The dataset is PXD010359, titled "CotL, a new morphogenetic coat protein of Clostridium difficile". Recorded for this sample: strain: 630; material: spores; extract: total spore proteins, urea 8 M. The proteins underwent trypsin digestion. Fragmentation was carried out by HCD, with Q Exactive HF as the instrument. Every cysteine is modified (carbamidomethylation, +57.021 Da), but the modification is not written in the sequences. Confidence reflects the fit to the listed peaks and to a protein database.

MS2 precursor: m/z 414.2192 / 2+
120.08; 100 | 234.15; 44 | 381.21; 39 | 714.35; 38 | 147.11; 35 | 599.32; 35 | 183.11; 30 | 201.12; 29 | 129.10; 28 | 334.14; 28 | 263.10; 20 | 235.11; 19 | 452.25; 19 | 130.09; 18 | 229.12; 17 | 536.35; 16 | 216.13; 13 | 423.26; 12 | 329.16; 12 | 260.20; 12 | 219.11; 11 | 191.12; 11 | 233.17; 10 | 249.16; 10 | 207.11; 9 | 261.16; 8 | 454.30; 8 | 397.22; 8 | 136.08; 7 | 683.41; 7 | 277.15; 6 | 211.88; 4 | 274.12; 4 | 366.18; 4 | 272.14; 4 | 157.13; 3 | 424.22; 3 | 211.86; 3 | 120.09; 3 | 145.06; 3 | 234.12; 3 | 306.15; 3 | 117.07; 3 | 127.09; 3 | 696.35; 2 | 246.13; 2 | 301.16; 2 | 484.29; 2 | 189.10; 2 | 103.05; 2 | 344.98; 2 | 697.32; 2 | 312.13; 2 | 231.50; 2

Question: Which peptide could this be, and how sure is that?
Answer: LDFAFSK
Posterior probability: 99%

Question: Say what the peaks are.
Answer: 147.11 (y1) | 234.15 (y2) | 381.21 (y3) | 452.25 (y4) | 599.32 (y5) | 714.35 (y6) | 229.12 (b2) | 129.10 (y1-H2O) | 130.09 (y1-NH3) | 216.13 (y2-H2O) | 697.32 (y6-NH3) | 201.12 (a2) | 191.12 (int(FA-CO)) | 207.11 (int(FS-CO)) | 219.11 (int(FA)) | 235.11 (int(FS)) | 263.10 (int(DF)) | 306.15 (int(AFS)) | 334.14 (int(DFA)) | 366.18 (int(FAF)) | 120.08 (Imm-F)